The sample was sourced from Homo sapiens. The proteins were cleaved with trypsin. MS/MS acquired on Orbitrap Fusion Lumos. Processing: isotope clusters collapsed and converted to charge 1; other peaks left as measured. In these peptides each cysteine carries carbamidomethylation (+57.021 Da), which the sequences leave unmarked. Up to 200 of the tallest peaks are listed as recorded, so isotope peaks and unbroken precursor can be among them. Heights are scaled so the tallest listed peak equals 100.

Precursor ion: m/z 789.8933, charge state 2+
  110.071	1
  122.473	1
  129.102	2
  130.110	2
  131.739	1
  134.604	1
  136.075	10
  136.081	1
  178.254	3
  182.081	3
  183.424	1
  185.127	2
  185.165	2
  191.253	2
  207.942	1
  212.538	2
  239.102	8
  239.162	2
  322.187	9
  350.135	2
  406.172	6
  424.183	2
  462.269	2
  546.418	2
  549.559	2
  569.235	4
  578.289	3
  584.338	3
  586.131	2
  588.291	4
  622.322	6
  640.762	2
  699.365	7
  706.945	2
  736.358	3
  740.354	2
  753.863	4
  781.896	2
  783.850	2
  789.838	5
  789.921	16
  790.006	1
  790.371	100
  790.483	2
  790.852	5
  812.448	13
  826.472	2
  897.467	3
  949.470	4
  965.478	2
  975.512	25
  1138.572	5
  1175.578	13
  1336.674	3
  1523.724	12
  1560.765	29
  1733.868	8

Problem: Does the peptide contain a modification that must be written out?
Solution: Yes, a heavy SILAC label on R14.

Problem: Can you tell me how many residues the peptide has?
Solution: It contains 14 residues.

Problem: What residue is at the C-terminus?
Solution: Arginine [R].

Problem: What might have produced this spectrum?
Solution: QGGPTYYIDTNALR(+10.01) (0.99)

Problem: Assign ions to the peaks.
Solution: 136.075 imm(Y); 185.127 y1+; 424.183 b5-NH3+; 584.338 y5+; 699.365 y6+; 812.448 y7+; 975.512 y8+; 1138.572 y9+; 1336.674 y11+

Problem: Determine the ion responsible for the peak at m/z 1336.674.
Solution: The signal at m/z 1336.674 is annotated y11+: the last 11 residues (PTYYIDTNALR), charge 1+.

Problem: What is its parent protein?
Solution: Actin-like protein 6A (ACTL6A, O96019), residues 63 to 76.

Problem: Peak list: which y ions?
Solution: y1, y5, y6, y7, y8, y9 and y11.

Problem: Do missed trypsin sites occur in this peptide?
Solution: No missed cleavages.